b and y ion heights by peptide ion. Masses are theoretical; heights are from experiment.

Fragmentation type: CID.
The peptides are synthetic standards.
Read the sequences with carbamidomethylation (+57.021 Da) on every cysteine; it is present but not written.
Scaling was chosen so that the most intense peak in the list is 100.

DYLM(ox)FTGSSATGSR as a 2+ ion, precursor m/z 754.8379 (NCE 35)
262.151 [2.7%] (y2)
279.098 [9.7%] (b2)
319.172 [14.1%] (y3)
333.164 [0.1%] (y7 2+)
392.182 [16.5%] (b3)
412.199 [0.4%] (y9 2+)
420.220 [25.2%] (y4)
485.733 [0.6%] (y10 2+)
491.257 [21.5%] (y5)
539.217 [35.0%] (b4)
559.251 [13.6%] (y11 2+)
578.289 [31.4%] (y6)
615.793 [54.3%] (y12 2+)
665.321 [26.9%] (y7)
686.285 [31.3%] (b5)
697.324 [8.0%] (y13 2+)
722.343 [100.0%] (y8)
787.333 [39.2%] (b6)
823.390 [70.6%] (y9)
844.355 [10.6%] (b7)
931.387 [14.4%] (b8)
970.459 [75.2%] (y10)
1018.419 [8.5%] (b9)
1089.456 [7.8%] (b10)
1117.494 [37.8%] (y11)
1190.503 [12.5%] (b11)
1230.578 [3.6%] (y12)
1247.525 [2.2%] (b12)
1334.557 [4.1%] (b13)

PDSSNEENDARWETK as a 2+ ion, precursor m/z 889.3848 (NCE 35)
248.160 [0.3%] (y2)
300.119 [0.9%] (b3)
377.203 [0.7%] (y3)
387.151 [0.5%] (b4)
453.227 [0.3%] (y7 2+)
501.194 [1.4%] (b5)
510.249 [0.5%] (y8 2+)
563.282 [5.3%] (y4)
574.770 [0.8%] (y9 2+)
608.247 [1.2%] (b11 2+)
630.237 [3.2%] (b6)
639.291 [0.7%] (y10 2+)
696.313 [2.3%] (y11 2+)
701.287 [2.5%] (b12 2+)
719.383 [4.7%] (y5)
739.829 [4.0%] (y12 2+)
759.279 [4.0%] (b7)
765.808 [8.7%] (b13 2+)
783.345 [100.0%] (y13 2+)
790.421 [29.9%] (y6)
816.332 [8.7%] (b14 2+)
840.858 [7.6%] (y14 2+)
873.322 [3.0%] (b8)
905.448 [4.1%] (y7)
988.349 [17.7%] (b9)
1019.490 [11.4%] (y8)
1059.386 [0.8%] (b10)
1148.533 [9.1%] (y9)
1215.487 [7.3%] (b11)
1277.576 [3.4%] (y10)
1391.619 [2.4%] (y11)
1401.567 [2.9%] (b12)
1478.651 [1.5%] (y12)
1530.609 [17.3%] (b13)
1565.683 [0.8%] (y13)
1631.657 [1.0%] (b14)
1680.710 [0.3%] (y14)

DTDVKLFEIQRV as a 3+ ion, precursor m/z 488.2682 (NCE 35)
201.627 [2.2%] (y3 2+)
217.082 [14.1%] (b2)
258.169 [9.1%] (y4 2+)
274.187 [5.9%] (y2)
280.140 [0.1%] (b5 2+)
322.690 [3.1%] (y5 2+)
332.109 [3.0%] (b3)
336.682 [0.2%] (b6 2+)
396.224 [6.1%] (y6 2+)
402.246 [29.8%] (y3)
410.216 [3.5%] (b7 2+)
431.177 [5.7%] (b4)
474.737 [4.2%] (b8 2+)
515.330 [24.3%] (y4)
516.814 [15.7%] (y8 2+)
531.279 [3.7%] (b9 2+)
559.272 [0.8%] (b5)
566.348 [14.5%] (y9 2+)
595.309 [1.4%] (b10 2+)
623.861 [100.0%] (y10 2+)
644.373 [10.6%] (y5)
672.356 [3.6%] (b6)
673.359 [7.3%] (b11 2+)
674.385 [3.9%] (y11 2+)
791.441 [1.3%] (y6)
819.425 [3.2%] (b7)
904.525 [0.7%] (y7)
948.467 [7.1%] (b8)
1032.620 [0.1%] (y8)
1061.551 [0.3%] (b9)
1189.610 [0.1%] (b10)

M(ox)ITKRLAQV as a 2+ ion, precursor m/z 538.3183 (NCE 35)
246.145 [12.7%] (y2)
261.127 [30.1%] (b2)
293.687 [0.1%] (y5 2+)
317.182 [4.8%] (y3)
323.689 [0.9%] (b5 2+)
357.735 [2.6%] (y6 2+)
362.174 [15.8%] (b3)
380.231 [1.3%] (b6 2+)
408.259 [42.3%] (y7 2+)
415.749 [10.5%] (b7 2+)
430.266 [11.5%] (y4)
464.801 [10.6%] (y8 2+)
479.779 [73.3%] (b8 2+)
490.269 [6.6%] (b4)
586.367 [34.4%] (y5)
646.370 [11.5%] (b5)
714.462 [31.6%] (y6)
759.455 [16.3%] (b6)
815.510 [100.0%] (y7)
830.492 [42.0%] (b7)
928.594 [2.9%] (y8)
958.550 [1.5%] (b8)

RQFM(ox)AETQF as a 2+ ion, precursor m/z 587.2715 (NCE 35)
166.086 [1.2%] (y1)
285.167 [4.3%] (b2)
290.139 [0.7%] (b4 2+)
294.145 [18.0%] (y2)
325.658 [0.9%] (b5 2+)
390.179 [6.5%] (b6 2+)
395.193 [29.8%] (y3)
432.235 [12.7%] (b3)
440.703 [40.2%] (b7 2+)
504.732 [100.0%] (b8 2+)
524.235 [6.7%] (y4)
579.271 [18.4%] (b4)
595.272 [2.9%] (y5)
650.308 [14.7%] (b5)
742.308 [3.1%] (y6)
779.350 [90.2%] (b6)
880.398 [48.3%] (b7)
889.376 [2.6%] (y7)
1008.457 [18.6%] (b8)

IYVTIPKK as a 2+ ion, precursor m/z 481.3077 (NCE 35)
147.113 [0.8%] (y1)
243.176 [0.1%] (y4 2+)
275.208 [0.7%] (y2)
277.155 [40.2%] (b2)
343.234 [3.6%] (y6 2+)
372.261 [14.8%] (y3)
376.223 [7.3%] (b3)
408.255 [0.2%] (b7 2+)
424.766 [7.8%] (y7 2+)
485.345 [0.9%] (y4)
586.392 [38.9%] (y5)
590.355 [3.2%] (b5)
685.461 [100.0%] (y6)
687.408 [1.4%] (b6)
815.503 [0.8%] (b7)
848.524 [10.4%] (y7)

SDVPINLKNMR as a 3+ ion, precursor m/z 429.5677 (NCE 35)
175.119 [5.1%] (y1)
203.066 [11.1%] (b2)
274.652 [1.6%] (y4 2+)
302.135 [15.2%] (b3)
306.159 [0.1%] (y2)
331.194 [1.6%] (y5 2+)
388.216 [0.8%] (y6 2+)
399.187 [2.0%] (b4)
420.202 [15.0%] (y3)
434.250 [0.6%] (b8 2+)
444.758 [7.9%] (y7 2+)
491.272 [0.1%] (b9 2+)
493.284 [100.0%] (y8 2+)
512.271 [1.0%] (b5)
542.818 [54.2%] (y9 2+)
548.297 [0.8%] (y4)
556.792 [0.6%] (b10 2+)
600.332 [5.7%] (y10 2+)
626.314 [0.3%] (b6)
661.381 [0.9%] (y5)
739.398 [0.1%] (b7)
775.424 [0.1%] (y6)
867.493 [0.2%] (b8)

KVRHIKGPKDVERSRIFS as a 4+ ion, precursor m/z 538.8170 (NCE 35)
212.143 [0.3%] (b5 3+)
228.171 [0.6%] (b2)
253.118 [1.0%] (y2)
254.841 [0.3%] (b6 3+)
261.169 [1.9%] (b4 2+)
273.849 [0.2%] (b7 3+)
305.171 [0.4%] (y5 2+)
306.199 [0.3%] (b8 3+)
317.711 [5.0%] (b5 2+)
366.202 [0.9%] (y3)
370.196 [0.5%] (y9 3+)
381.758 [18.7%] (b6 2+)
383.222 [9.2%] (y6 2+)
384.272 [2.5%] (b3)
387.240 [0.5%] (b10 3+)
410.269 [4.6%] (b7 2+)
412.895 [1.3%] (y10 3+)
420.263 [1.1%] (b11 3+)
445.246 [6.8%] (y11 3+)
447.743 [6.2%] (y7 2+)
463.277 [1.4%] (b12 3+)
464.253 [41.3%] (y12 3+)
497.277 [55.4%] (y8 2+)
506.951 [18.7%] (y13 3+)
515.311 [6.6%] (b13 3+)
521.331 [13.4%] (b4)
522.303 [6.0%] (y4)
544.322 [0.2%] (b14 3+)
544.646 [5.9%] (y14 3+)
554.791 [5.6%] (y9 2+)
580.357 [21.9%] (b10 2+)
590.332 [9.6%] (y15 3+)
596.355 [3.6%] (b15 3+)
609.336 [3.3%] (y5)
629.891 [3.8%] (b11 2+)
634.050 [1.0%] (b16 3+)
634.415 [16.8%] (b5)
642.366 [10.6%] (y16 3+)
667.365 [23.4%] (y11 2+)
675.389 [9.4%] (y17 3+)
694.412 [5.6%] (b12 2+)
695.875 [100.0%] (y12 2+)
759.923 [21.1%] (y13 2+)
762.510 [10.0%] (b6)
765.437 [1.7%] (y6)
772.463 [1.2%] (b13 2+)
816.465 [2.4%] (y14 2+)
819.531 [1.5%] (b7)
884.995 [1.1%] (y15 2+)
894.029 [0.1%] (b15 2+)
894.479 [0.1%] (y7)
916.584 [0.6%] (b8)
950.571 [0.1%] (b16 2+)
963.045 [0.2%] (y16 2+)
993.548 [0.7%] (y8)
1012.579 [0.1%] (y17 2+)
1044.679 [0.1%] (b9)
1108.575 [0.3%] (y9)
1159.706 [0.1%] (b10)

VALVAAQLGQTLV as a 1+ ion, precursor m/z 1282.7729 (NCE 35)
383.265 [0.4%] (b4)
454.302 [1.5%] (b5)
460.277 [0.1%] (y4)
517.298 [0.1%] (y5)
525.340 [4.0%] (b6)
630.382 [3.0%] (y6)
653.398 [15.0%] (b7)
758.441 [6.2%] (y7)
766.482 [46.1%] (b8)
823.504 [19.7%] (b9)
829.478 [5.5%] (y8)
900.515 [4.7%] (y9)
951.562 [49.4%] (b10)
999.583 [2.8%] (y10)
1052.610 [95.7%] (b11)
1112.667 [4.2%] (y11)
1165.694 [100.0%] (b12)
1183.704 [1.5%] (y12)

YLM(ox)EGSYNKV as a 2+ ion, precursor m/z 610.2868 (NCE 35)
246.181 [10.0%] (y2)
277.155 [29.1%] (b2)
305.663 [0.2%] (y5 2+)
334.174 [2.6%] (y6 2+)
360.224 [16.8%] (y3)
424.190 [44.3%] (b3)
472.213 [31.2%] (y8 2+)
523.287 [17.4%] (y4)
528.755 [14.9%] (y9 2+)
551.747 [36.7%] (b9 2+)
553.233 [31.7%] (b4)
610.254 [0.4%] (b5)
610.320 [0.4%] (y5)
667.341 [48.1%] (y6)
697.286 [32.3%] (b6)
796.384 [69.3%] (y7)
860.349 [16.7%] (b7)
943.419 [100.0%] (y8)
974.392 [41.4%] (b8)
1056.503 [6.5%] (y9)
1102.487 [8.5%] (b9)

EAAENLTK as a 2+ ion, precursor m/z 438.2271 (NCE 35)
147.113 [17.8%] (y1)
201.087 [24.0%] (b2)
238.147 [2.0%] (y4 2+)
248.160 [15.2%] (y2)
272.124 [100.0%] (b3)
302.669 [5.1%] (y5 2+)
338.187 [23.3%] (y6 2+)
361.245 [16.4%] (y3)
401.167 [14.4%] (b4)
475.287 [26.4%] (y4)
515.210 [7.4%] (b5)
604.330 [52.0%] (y5)
628.294 [25.2%] (b6)
675.367 [10.9%] (y6)
729.341 [10.7%] (b7)
746.404 [11.8%] (y7)

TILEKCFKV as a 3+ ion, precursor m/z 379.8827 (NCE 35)
118.086 [0.2%] (y1)
197.128 [0.4%] (y3 2+)
215.139 [9.1%] (b2)
246.181 [0.1%] (y2)
277.144 [0.4%] (y4 2+)
293.184 [0.1%] (b5 2+)
328.223 [0.3%] (b3)
341.191 [0.7%] (y5 2+)
373.199 [0.1%] (b6 2+)
393.250 [0.2%] (y3)
405.713 [1.9%] (y6 2+)
457.266 [0.1%] (b4)
462.255 [100.0%] (y7 2+)
518.797 [3.5%] (y8 2+)
553.280 [0.3%] (y4)
585.361 [0.1%] (b5)
681.375 [0.5%] (y5)
810.418 [0.1%] (y6)

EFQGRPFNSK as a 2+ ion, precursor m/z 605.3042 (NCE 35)
234.145 [11.2%] (y2)
277.118 [3.8%] (b2)
309.653 [0.9%] (b5 2+)
348.188 [13.5%] (y3)
358.180 [1.1%] (b6 2+)
374.709 [1.4%] (y6 2+)
403.219 [2.4%] (y7 2+)
405.177 [3.6%] (b3)
462.198 [1.1%] (b4)
467.249 [31.0%] (y8 2+)
488.735 [4.1%] (b8 2+)
495.256 [2.3%] (y4)
532.251 [7.6%] (b9 2+)
540.783 [100.0%] (y9 2+)
592.309 [49.7%] (y5)
618.299 [31.9%] (b5)
715.352 [1.0%] (b6)
748.410 [3.2%] (y6)
805.432 [46.3%] (y7)
862.421 [13.5%] (b7)
933.490 [24.9%] (y8)
976.464 [25.2%] (b8)
1063.496 [21.0%] (b9)
1080.558 [2.1%] (y9)

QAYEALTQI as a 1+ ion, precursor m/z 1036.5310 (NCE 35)
361.208 [3.9%] (y3)
363.166 [1.8%] (b3)
474.292 [8.5%] (y4)
492.209 [4.7%] (b4)
545.329 [11.6%] (y5)
563.246 [12.2%] (b5)
674.372 [7.6%] (y6)
676.330 [50.8%] (b6)
777.378 [49.6%] (b7)
837.435 [11.5%] (y7)
905.436 [100.0%] (b8)
908.472 [0.3%] (y8)